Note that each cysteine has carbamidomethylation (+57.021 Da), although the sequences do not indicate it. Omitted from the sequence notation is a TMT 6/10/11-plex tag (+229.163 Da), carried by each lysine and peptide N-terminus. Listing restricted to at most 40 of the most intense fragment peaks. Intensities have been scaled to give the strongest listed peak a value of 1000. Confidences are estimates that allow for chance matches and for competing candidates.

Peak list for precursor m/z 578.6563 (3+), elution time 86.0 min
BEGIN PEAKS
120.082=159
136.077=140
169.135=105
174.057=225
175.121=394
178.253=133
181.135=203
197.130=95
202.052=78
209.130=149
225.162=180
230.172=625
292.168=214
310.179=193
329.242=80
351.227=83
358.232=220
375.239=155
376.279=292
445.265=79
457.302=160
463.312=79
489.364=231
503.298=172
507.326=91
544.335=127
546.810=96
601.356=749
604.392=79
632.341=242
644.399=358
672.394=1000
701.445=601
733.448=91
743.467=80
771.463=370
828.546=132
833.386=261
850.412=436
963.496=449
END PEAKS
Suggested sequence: QVSGAVLW(+31.99)EQSIR
Chance of being right: 0.90
Mods: dioxidation on W8; Molecular formula: C73[13C]4H125N20[15N]O24; Calculated monoisotopic mass: 1732.9311 Da; Intensity explained: 60%; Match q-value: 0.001; From protein: Malonyl CoA-acyl carrier protein transacylase (Dhaf_3818, B8FRS4); Protein positions: 250-262; Organism: Desulfitobacterium hafniense; Measured neutral mass: 1732.947 Da; Order not fixed by the main ion series: S11-I12
Ion assignments: 175.121 is y1; 230.172 is whole tag; 358.232 is b1; 375.239 is y3; 457.302 is b2; 503.298 is y4; 544.335 is b3; 601.356 is b4; 632.341 is y5; 644.399 is a5; 672.394 is b5; 743.467 is a6; 771.463 is b6; 833.386 is y6-NH3; 850.412 is y6; 963.496 is y7

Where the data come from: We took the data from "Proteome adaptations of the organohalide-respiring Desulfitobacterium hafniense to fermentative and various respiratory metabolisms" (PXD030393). Taxonomy: Desulfitobacterium hafniense DCB-2. Sample conditions: strain: DCB-2; material: cells; extract: OFF-Gel peptide fraction; fraction: 07. The digestion used trypsin. The spectra come from Orbitrap Fusion Lumos, and fragmentation was by HCD.